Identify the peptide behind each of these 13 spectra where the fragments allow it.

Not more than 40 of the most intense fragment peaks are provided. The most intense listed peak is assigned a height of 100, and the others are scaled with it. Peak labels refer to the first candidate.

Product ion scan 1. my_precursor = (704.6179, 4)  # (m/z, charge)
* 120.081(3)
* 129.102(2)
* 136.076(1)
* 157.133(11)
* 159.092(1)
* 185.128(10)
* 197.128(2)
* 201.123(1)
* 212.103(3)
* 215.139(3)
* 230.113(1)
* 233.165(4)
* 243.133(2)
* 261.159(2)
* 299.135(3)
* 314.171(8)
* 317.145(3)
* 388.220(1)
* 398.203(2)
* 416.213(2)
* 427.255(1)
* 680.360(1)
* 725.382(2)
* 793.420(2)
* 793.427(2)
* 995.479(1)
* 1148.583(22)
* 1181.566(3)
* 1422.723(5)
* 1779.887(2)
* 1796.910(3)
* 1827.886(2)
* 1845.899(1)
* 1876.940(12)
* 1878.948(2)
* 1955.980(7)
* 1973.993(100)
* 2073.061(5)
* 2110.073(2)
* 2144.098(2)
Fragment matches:
120.081 → immonium F
129.102 → y1-H2O
157.133 → a2
159.092 → immonium W
185.128 → b2
197.128 → VP internal
201.123 → LS internal
212.103 → GTA-H2O internal
215.139 → LE-CO internal
230.113 → GTA internal
243.133 → LE internal
314.171 → b3
317.145 → SGTA internal
427.255 → b4
680.360 → PPDLEK internal
725.382 → b8-H2O
793.420 → y6
995.479 → y8
1181.566 → y9
1422.723 → y11
1779.887 → y14
1876.940 → y15
1955.980 → y16-H2O
1973.993 → y16
2073.061 → y17
2144.098 → y18
Call: ALELSGTAVPPDLEKLWSDFKDQQK - almost certain, 99%
PTMs: none | Monoisotopic mass: 2814.4440 Da | Error: -0.5 ppm | Explained intensity: 79% | Observed mass: 2814.442 Da

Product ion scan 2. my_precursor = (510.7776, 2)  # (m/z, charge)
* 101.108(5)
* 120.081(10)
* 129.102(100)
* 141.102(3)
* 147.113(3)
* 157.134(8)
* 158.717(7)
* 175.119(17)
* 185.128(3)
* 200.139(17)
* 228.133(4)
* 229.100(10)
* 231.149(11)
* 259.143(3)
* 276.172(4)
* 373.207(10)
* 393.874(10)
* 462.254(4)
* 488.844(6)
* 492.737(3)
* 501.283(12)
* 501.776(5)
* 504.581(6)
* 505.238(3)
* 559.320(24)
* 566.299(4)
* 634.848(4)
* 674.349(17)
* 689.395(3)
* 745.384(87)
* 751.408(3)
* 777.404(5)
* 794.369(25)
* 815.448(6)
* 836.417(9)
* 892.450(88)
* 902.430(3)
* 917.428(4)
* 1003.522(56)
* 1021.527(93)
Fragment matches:
101.108 → a1
120.081 → immonium F
175.119 → y1
259.143 → b2-NH3
276.172 → b2
501.776 → parent-H2O²⁺
559.320 → y5
674.349 → y6
745.384 → y7
892.450 → y8
Call: KFADGEVVR - almost certain, 99%
PTMs: none | Monoisotopic mass: 1019.5400 Da | Error: +0.6 ppm | Explained intensity: 38% | Observed mass: 1019.541 Da

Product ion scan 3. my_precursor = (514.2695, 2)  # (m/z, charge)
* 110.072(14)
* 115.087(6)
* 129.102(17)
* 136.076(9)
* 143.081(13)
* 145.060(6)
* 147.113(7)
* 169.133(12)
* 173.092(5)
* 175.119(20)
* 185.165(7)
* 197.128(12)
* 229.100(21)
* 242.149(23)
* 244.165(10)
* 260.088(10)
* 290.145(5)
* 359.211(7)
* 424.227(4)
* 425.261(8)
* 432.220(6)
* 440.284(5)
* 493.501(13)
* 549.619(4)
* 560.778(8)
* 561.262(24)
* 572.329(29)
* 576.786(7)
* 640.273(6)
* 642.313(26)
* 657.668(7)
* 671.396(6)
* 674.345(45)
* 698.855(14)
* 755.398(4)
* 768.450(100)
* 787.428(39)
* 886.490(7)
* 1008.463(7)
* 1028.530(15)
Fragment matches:
110.072 → immonium H
145.060 → b2
175.119 → y1
260.088 → b3
425.261 → y3
572.329 → y4
671.396 → y5
768.450 → y6
Call: SGDPVFHIR - almost certain, 99%
PTMs: none | Monoisotopic mass: 1026.5247 Da | Error: -0.2 ppm | Explained intensity: 33% | Observed mass: 1026.524 Da

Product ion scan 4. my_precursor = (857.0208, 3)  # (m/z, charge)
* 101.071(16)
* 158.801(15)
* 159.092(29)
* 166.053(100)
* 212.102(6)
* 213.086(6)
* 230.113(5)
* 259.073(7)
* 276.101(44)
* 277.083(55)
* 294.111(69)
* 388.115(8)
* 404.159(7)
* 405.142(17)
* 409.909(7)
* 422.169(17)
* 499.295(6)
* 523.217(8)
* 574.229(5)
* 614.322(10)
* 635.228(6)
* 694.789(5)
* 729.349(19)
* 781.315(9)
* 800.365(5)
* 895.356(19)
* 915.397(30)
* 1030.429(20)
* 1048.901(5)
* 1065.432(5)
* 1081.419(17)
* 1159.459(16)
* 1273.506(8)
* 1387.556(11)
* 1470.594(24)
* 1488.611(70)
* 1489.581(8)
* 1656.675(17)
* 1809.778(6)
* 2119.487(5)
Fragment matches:
101.071 → immonium Q
159.092 → immonium W
166.053 → y1
230.113 → y2-CH4SO
276.101 → y2-H2O
277.083 → y2-NH3
294.111 → y2
404.159 → y3-H2O
405.142 → y3-NH3
422.169 → y3
499.295 → b4
523.217 → y4
614.322 → b5
729.349 → b6
781.315 → y7
895.356 → y8
915.397 → b8
1030.429 → b9
1065.432 → b19-H2O²⁺
1081.419 → y9
1159.459 → b10
1273.506 → b11
1387.556 → b12
1470.594 → b13-H2O
1488.611 → b13
1656.675 → b14-H2O
Call: LRTQDDGEDENNTWNGNSTQQM(ox) - almost certain, 99%
PTMs: oxidation on M22 | Monoisotopic mass: 2568.0419 Da | Error: -0.5 ppm | Explained intensity: 87% | Observed mass: 2568.041 Da

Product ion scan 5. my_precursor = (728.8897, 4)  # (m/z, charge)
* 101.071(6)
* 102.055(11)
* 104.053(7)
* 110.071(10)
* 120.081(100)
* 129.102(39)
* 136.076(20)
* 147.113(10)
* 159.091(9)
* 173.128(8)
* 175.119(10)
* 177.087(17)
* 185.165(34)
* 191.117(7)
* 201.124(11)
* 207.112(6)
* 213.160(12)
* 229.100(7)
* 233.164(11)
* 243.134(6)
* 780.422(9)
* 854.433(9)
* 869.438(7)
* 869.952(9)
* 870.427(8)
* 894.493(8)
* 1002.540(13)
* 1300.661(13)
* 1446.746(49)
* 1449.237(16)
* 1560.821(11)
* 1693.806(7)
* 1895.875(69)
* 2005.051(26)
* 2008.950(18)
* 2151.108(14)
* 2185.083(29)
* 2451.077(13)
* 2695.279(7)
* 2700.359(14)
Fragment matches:
101.071 → immonium Q
102.055 → immonium E
120.081 → immonium F
129.102 → y1-H2O
136.076 → immonium Y
147.113 → y1
185.165 → a2
201.124 → y2-NH3
213.160 → b2
780.422 → y14²⁺
1002.540 → y18²⁺
1446.746 → y13
2151.108 → y19
2700.359 → y23
Call: LVEEYKFPSLFINQFYPRPGTPAAK - highly likely, 90%
PTMs: none | Monoisotopic mass: 2911.5273 Da | Error: +0.8 ppm | Explained intensity: 50% | Observed mass: 2911.530 Da

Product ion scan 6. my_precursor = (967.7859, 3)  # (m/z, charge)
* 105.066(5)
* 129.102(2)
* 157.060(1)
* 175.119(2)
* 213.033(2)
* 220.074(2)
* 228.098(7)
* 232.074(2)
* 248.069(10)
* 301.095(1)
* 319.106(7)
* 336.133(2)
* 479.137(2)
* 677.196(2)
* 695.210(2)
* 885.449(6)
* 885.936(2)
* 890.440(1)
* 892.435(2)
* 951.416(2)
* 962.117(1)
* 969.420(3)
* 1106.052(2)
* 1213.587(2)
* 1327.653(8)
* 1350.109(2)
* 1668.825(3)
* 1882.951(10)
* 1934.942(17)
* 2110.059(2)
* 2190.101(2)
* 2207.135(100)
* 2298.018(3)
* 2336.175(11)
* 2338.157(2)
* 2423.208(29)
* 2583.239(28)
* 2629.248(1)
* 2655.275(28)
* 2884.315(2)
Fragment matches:
175.119 → y1
220.074 → a2
232.074 → C(cam)A internal
248.069 → b2
301.095 → b3-H2O
319.106 → b3
479.137 → b4
677.196 → b6-H2O
695.210 → b6
962.117 → parent-NH3³⁺
1327.653 → y24²⁺
1668.825 → y15
1882.951 → y17
2190.101 → y20-NH3
2207.135 → y20
2336.175 → y21
2423.208 → y22
2583.239 → y23
Call: SC(cam)AC(cam)SEPNILTGGLC(cam)FSSTGNFPLRR - highly likely, 90%
PTMs: carbamidomethylation on C2, carbamidomethylation on C4 and carbamidomethylation on C15 | Monoisotopic mass: 2900.3368 Da | Error: -0.3 ppm | Explained intensity: 69% | Observed mass: 2900.336 Da

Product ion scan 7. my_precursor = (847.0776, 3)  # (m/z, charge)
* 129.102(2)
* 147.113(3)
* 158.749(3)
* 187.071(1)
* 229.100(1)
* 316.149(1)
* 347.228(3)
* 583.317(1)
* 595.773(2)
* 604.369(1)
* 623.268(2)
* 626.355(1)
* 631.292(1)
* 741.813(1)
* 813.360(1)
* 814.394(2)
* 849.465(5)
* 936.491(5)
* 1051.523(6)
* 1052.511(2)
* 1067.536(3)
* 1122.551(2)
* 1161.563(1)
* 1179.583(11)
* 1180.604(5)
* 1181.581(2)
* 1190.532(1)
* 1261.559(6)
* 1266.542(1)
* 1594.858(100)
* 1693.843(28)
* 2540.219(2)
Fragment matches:
129.102 → y1-H2O
147.113 → y1
347.228 → y3
604.369 → y6
849.465 → y9
936.491 → y10
1051.523 → y11
1122.551 → y12
1161.563 → y13-H2O
1179.583 → y13
1190.532 → b12
1261.559 → b13
Call: LATTAC(cam)TLGDGEAVGADSGTSSAVSLK - highly likely, 90%
PTMs: carbamidomethylation on C6 | Monoisotopic mass: 2538.2119 Da | Error: -0.4 ppm | Explained intensity: 22% | Observed mass: 2538.211 Da

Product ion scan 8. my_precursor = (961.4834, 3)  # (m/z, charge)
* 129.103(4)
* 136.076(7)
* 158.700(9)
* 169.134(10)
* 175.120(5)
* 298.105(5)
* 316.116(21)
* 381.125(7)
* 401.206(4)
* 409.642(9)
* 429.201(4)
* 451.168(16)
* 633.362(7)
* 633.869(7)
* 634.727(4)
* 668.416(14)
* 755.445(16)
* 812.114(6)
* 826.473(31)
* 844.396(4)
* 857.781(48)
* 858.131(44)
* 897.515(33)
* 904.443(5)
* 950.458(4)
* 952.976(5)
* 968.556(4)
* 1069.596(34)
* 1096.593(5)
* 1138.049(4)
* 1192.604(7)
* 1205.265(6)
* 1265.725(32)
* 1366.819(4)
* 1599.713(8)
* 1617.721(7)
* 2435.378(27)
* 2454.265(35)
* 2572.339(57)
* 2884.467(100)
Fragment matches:
175.120 → y1
298.105 → b3-H2O
316.116 → b3
401.206 → a4
429.201 → b4
633.362 → y13²⁺
633.869 → y13²⁺ 13C
668.416 → y6
755.445 → y7
826.473 → y8
897.515 → y9
968.556 → y10
1069.596 → y11
1265.725 → y13
1599.713 → b16-H2O
1617.721 → b16
2454.265 → y25
Call: EADLPMTAASHSSAFTPVTAAASPVSLPR - highly likely, 90%
PTMs: none | Monoisotopic mass: 2881.4280 Da | Error: +0.1 ppm | Explained intensity: 40% | Observed mass: 2881.428 Da

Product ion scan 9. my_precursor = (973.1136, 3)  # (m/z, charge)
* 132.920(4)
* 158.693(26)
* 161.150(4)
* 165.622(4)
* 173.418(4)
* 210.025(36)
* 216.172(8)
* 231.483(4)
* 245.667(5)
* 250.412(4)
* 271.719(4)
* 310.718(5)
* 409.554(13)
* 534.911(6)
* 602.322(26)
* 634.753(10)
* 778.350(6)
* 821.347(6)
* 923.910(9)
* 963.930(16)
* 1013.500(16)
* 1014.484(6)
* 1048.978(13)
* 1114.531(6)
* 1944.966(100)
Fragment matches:
602.322 → y6
821.347 → b7
1013.500 → y10
1048.978 → y22²⁺
1114.531 → y11
Call: VTEAPC(cam)YPGAPSTEASGQTGPQEPTSARA - about even, 60% or something else - about even, 40%
Observed mass: 2916.319 Da

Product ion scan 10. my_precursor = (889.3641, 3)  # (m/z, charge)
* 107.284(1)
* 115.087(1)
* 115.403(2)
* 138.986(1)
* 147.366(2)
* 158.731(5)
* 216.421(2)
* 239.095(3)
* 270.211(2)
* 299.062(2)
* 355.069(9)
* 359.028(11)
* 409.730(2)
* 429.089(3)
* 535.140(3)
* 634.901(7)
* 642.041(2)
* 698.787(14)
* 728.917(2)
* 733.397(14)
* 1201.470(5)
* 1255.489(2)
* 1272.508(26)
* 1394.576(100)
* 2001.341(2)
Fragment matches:
1255.489 → y11-NH3
1272.508 → y11
1394.576 → b12
Call: AMYLHTVSDC(cam)DTSSIC(cam)EDSFDGR - about even, 60% or something else - about even, 40%
Observed mass: 2665.070 Da

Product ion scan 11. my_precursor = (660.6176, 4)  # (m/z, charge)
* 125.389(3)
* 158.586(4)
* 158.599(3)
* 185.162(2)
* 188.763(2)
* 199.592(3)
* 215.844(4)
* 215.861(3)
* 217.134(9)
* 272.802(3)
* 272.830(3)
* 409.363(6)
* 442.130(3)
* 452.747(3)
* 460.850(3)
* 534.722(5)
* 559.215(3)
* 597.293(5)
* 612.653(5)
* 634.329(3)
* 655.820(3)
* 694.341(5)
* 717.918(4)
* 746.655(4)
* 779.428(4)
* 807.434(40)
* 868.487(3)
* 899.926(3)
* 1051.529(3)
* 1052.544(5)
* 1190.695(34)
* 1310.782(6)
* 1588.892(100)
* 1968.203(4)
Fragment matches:
452.747 → b8²⁺
597.293 → b5
694.341 → b6
717.918 → y15²⁺
807.434 → b7
868.487 → y18²⁺
1190.695 → y13
1588.892 → y17
Call: RPEVDPLPFPGPFPAGPLAVAGGPRK - highly likely, 90%
PTMs: none | Monoisotopic mass: 2638.4384 Da | Error: +1.1 ppm | Explained intensity: 67% | Observed mass: 2638.441 Da

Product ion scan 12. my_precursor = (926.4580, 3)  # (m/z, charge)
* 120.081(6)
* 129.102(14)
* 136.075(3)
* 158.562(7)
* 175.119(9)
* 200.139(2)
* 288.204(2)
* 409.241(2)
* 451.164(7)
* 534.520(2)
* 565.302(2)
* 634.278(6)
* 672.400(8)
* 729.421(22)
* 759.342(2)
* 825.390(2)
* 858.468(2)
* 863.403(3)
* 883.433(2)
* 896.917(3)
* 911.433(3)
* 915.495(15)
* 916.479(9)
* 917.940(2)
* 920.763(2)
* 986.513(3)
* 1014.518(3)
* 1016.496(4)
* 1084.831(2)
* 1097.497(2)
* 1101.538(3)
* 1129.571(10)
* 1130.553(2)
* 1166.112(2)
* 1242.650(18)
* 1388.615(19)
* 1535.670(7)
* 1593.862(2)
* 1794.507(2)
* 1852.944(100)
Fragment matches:
120.081 → immonium F
175.119 → y1
200.139 → b2
288.204 → y2
565.302 → b12²⁺
672.400 → y6
729.421 → y7
759.342 → y15-H2O²⁺
858.468 → y8
915.495 → y9
920.763 → parent-NH3³⁺
986.513 → y10
1016.496 → b11
1101.538 → y11
1129.571 → b12
1242.650 → b13
1388.615 → y14
1535.670 → y15
Call: AKTGGTVSDQALLFGDDDAGEGPSSLIR - highly likely, 90%
PTMs: none | Monoisotopic mass: 2776.3515 Da | Error: +0.2 ppm | Explained intensity: 43% | Observed mass: 2776.352 Da

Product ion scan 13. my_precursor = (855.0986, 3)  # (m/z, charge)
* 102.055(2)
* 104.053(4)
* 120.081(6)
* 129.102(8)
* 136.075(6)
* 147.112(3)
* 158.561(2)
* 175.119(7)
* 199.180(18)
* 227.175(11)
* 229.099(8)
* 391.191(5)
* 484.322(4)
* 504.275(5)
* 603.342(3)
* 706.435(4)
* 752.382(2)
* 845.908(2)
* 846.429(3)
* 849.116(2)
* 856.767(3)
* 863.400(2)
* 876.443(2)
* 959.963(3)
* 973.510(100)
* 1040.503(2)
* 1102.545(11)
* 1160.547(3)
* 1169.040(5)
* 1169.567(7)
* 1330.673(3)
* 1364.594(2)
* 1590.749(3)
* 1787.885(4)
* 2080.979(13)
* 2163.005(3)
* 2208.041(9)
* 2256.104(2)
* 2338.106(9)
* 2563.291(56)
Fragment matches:
102.055 → immonium E
120.081 → immonium F
175.119 → y1
973.510 → b8
1330.673 → b11
1590.749 → y15
2563.291 → parent
Call: KVPELFVC(cam)TQQDILASSNSSPSR - about even, 40% or LPASGATDISFPMKGWRATGDWAK - less likely, 20% or something else - about even, 40%
Observed mass: 2562.274 Da

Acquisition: The biological source of the sample is Homo sapiens. The digestion used trypsin. Spectra were acquired on Q Exactive Plus. Fragments with a clear isotope pattern were recalculated as singly charged ions.